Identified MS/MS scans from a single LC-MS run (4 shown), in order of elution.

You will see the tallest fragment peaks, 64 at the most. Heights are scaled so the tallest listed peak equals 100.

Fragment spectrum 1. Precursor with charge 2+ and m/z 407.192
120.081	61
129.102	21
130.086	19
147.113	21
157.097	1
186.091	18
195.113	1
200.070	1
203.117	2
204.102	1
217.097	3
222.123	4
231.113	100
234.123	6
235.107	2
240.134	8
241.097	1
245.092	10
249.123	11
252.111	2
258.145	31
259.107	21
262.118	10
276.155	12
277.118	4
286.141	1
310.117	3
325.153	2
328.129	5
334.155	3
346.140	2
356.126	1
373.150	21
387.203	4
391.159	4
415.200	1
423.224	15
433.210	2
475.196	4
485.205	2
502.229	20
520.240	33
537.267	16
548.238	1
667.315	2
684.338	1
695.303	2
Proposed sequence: EFNFEK [99%]
Identified fragments: 120.081 -> imm. F, 129.102 -> y1-H2O, 130.086 -> y1-NH3, 147.113 -> y1, 234.123 -> int(FN-CO), 249.123 -> a2, 258.145 -> y2-H2O, 259.107 -> b2-H2O, 262.118 -> int(FN), 276.155 -> y2, 277.118 -> b2, 334.155 -> y5-NH3++, 373.150 -> b3-H2O, 391.159 -> b3, 423.224 -> y3, 520.240 -> y4-NH3, 537.267 -> y4, 667.315 -> y5-NH3, 684.338 -> y5

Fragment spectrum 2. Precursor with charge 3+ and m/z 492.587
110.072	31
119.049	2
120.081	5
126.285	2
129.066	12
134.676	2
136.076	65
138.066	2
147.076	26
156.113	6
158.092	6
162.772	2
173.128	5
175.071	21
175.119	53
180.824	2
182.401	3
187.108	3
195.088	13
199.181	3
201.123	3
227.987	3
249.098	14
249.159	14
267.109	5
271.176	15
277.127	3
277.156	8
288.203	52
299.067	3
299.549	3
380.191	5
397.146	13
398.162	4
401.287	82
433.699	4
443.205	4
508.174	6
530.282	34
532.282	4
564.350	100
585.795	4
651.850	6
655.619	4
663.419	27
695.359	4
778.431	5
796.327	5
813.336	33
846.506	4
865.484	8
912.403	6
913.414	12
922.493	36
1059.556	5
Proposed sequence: SSLEHGSDVYLLR [99%]
Identified fragments: 110.072 -> imm. H, 136.076 -> imm. Y, 147.076 -> a2, 158.092 -> y1-NH3, 173.128 -> int(SL-CO), 175.071 -> b2, 175.119 -> y1, 195.088 -> int(HG), 201.123 -> int(SL), 249.098 -> int(EH-H2O), 249.159 -> int(YL-CO), 267.109 -> int(EH), 271.176 -> y2-NH3, 277.156 -> int(YL), 288.203 -> y2, 380.191 -> int(LEH), 397.146 -> int(HGSD), 398.162 -> b8-H2O++, 401.287 -> y3, 530.282 -> y9++, 564.350 -> y4, 585.795 -> y10-H2O++, 663.419 -> y5, 813.336 -> b8, 865.484 -> y7, 912.403 -> b9, 922.493 -> y8, 1059.556 -> y9

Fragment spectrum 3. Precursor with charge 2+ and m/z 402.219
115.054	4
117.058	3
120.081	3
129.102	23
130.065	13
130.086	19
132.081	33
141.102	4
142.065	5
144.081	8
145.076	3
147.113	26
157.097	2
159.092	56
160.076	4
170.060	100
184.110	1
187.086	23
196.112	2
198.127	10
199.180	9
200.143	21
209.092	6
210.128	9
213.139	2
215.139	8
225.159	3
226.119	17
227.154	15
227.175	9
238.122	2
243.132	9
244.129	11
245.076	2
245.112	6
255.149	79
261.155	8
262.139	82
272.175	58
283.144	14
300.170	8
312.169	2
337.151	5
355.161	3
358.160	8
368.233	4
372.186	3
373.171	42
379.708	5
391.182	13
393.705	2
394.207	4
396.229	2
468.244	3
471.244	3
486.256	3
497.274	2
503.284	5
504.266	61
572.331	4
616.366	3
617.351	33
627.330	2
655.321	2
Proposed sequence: WILEN(deam)K [99%]
Identified fragments: 129.102 -> y1-H2O, 130.086 -> y1-NH3, 147.113 -> y1, 159.092 -> imm. W, 199.180 -> int(IL-CO), 215.139 -> int(LE-CO), 227.175 -> int(IL), 243.132 -> int(LE), 244.129 -> y2-H2O, 245.076 -> int(EN(deam)), 245.112 -> y2-NH3, 262.139 -> y2, 272.175 -> a2, 300.170 -> b2, 358.160 -> int(LEN(deam)), 373.171 -> y3-H2O, 391.182 -> y3, 393.705 -> parent-NH3++, 471.244 -> int(ILEN(deam)), 486.256 -> y4-H2O, 504.266 -> y4, 617.351 -> y5

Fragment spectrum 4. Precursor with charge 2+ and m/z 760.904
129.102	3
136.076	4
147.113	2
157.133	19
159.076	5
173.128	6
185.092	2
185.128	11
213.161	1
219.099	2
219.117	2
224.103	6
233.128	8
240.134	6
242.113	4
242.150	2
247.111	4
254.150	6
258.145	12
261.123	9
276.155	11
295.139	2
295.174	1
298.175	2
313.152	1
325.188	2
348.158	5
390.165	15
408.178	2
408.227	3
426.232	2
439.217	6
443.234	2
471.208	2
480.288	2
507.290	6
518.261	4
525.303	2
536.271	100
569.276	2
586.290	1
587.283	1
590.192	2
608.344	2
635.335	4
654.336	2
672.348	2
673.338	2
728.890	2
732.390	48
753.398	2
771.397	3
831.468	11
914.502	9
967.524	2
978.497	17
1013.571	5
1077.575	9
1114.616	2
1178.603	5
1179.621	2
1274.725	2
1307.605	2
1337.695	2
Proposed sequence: ALGTTVM(ox)VPVPYEK [99%]
Identified fragments: 129.102 -> y1-H2O, 136.076 -> imm. Y, 147.113 -> y1, 157.133 -> a2, 159.076 -> int(GT), 185.128 -> b2, 219.117 -> int(VM(ox)-CO), 233.128 -> int(PY-CO), 242.150 -> b3, 247.111 -> int(VM(ox)), 258.145 -> y2-H2O, 261.123 -> int(PY), 276.155 -> y2, 325.188 -> b4-H2O, 348.158 -> int(TVM(ox)), 390.165 -> int(PYE), 426.232 -> b5-H2O, 439.217 -> y3, 443.234 -> int(VM(ox)VP), 518.261 -> y4-H2O, 525.303 -> b6-H2O, 536.271 -> y4, 586.290 -> int(PVPYE), 635.335 -> y5, 672.348 -> b7-H2O, 732.390 -> y6, 771.397 -> b8-H2O, 831.468 -> y7, 914.502 -> y8-CH4SO, 967.524 -> b10-H2O, 978.497 -> y8, 1013.571 -> y9-CH4SO, 1077.575 -> y9, 1114.616 -> y10-CH4SO, 1178.603 -> y10

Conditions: The sample comes from Homo sapiens. Enzyme: trypsin. Frag. method: HCD.